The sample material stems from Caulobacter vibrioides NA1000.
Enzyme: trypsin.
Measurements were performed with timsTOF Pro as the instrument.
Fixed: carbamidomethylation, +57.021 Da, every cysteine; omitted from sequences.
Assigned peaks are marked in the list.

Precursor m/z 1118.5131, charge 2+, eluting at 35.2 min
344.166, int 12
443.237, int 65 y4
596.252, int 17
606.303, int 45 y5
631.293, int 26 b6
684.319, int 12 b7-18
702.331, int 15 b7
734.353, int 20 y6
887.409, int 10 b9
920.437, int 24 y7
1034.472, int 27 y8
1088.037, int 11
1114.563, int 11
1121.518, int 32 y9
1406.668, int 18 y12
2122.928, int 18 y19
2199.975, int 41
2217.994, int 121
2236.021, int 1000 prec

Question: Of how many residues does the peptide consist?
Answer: Number of residues: 20.

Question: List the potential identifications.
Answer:
- LSMNGQAQGDLSNWQYGPNR (confident)